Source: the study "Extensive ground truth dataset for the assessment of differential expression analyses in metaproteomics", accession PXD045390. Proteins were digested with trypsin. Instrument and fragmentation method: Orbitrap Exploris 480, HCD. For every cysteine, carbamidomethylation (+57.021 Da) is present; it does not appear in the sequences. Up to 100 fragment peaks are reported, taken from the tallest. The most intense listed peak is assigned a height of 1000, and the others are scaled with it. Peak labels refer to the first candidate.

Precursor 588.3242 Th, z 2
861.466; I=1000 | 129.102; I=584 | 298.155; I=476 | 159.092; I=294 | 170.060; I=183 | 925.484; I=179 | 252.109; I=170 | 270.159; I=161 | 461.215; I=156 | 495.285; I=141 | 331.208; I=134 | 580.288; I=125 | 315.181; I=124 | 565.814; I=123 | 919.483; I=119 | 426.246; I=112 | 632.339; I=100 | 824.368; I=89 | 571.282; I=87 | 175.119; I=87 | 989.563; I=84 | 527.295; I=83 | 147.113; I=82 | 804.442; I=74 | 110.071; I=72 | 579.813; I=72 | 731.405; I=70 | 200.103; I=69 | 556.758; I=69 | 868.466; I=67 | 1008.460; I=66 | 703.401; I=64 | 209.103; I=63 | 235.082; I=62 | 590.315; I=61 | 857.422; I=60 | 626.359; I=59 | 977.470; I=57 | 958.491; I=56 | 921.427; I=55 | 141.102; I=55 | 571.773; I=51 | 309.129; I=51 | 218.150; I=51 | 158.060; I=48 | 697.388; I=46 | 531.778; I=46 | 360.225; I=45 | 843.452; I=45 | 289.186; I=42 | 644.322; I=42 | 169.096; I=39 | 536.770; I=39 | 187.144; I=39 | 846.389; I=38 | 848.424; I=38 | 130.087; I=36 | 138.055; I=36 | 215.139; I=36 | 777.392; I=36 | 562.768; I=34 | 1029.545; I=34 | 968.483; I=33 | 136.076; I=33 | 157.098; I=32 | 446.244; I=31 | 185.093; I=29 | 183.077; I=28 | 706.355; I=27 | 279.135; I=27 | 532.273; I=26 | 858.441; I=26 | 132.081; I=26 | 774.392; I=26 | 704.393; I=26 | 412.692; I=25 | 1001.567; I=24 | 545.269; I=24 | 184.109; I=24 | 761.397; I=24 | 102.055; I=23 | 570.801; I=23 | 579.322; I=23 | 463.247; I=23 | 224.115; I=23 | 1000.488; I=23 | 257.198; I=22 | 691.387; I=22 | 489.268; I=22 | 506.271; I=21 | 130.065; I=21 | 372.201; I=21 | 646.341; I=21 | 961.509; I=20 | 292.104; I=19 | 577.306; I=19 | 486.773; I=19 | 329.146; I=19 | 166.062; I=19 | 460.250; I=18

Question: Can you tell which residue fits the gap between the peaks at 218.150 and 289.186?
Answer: Subtraction gives 71.036, which matches the residue mass of alanine (A) (71.037).

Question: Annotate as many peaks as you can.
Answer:
- y1 +K, 147.113
- y2 +A, 218.150
- y3 +A, 289.186
- y4 +A, 360.225
- y5 +E, 489.268
- y6 +T, 590.315
- y7 +L, 703.401
- y8 +T, 804.442
- y9 +G, 861.466
- y10 +K, 989.563
- y10++, 495.285
- b2 +WK, 315.181
- b3 +G, 372.201
- b9, 958.491
- b10 +A, 1029.545
- y1-H2O, 129.102
- y1-NH3, 130.087
- y9-H2O, 843.452
- y10-NH3++, 486.773
- b2-NH3, 298.155
- b10-H2O++, 506.271
- precursor-H2O++, 579.322
- precursor-NH3++, 579.813
- imm(E), 102.055
- imm(W), 159.092

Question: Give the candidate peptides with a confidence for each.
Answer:
1. WKGTLTEAAAK, probability 99%

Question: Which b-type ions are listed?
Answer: b2, b3, b9 and b10.

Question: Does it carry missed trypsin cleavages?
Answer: 1, namely after K2.